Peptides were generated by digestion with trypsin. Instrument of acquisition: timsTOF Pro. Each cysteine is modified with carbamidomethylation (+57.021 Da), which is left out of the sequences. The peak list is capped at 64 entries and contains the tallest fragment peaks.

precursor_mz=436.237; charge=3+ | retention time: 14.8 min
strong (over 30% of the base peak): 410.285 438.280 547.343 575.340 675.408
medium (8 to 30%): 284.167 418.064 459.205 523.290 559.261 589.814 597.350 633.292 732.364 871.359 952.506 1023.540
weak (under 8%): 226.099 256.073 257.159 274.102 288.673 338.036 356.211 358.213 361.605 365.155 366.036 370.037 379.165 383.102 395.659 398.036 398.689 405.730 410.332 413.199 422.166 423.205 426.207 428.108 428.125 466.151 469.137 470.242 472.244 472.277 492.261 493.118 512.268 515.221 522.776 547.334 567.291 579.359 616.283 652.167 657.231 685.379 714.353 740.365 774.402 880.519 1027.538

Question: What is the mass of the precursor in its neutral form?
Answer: In daltons, 1305.689, from (m/z − 1.00728) × 3.

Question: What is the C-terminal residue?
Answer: That is lysine (K).

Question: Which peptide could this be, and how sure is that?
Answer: ARPLHVYDAHK
Probability correct: 0.99
Other candidates: -

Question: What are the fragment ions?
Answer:
y_2: 284.167
a_4: 410.285
y_7-H2O++: 426.207
b_4: 438.280
y_4: 470.242
b_9++: 512.268
HVYD internal: 515.221
a_5: 547.343
b_5: 575.340
y_5-NH3: 616.283
y_5: 633.292
y_6-H2O: 714.353
y_6: 732.364
b_8: 952.506
b_9: 1023.540

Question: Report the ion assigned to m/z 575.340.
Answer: The peak at m/z 575.340 is assigned to b_5, which represents the first 5 residues (ARPLH), charge 1+.

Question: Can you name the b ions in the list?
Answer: b4, b5, b8 and b9.

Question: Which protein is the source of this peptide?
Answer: Phenylalanine--tRNA ligase beta subunit (pheT, Q9A9E5), residues 258 to 268.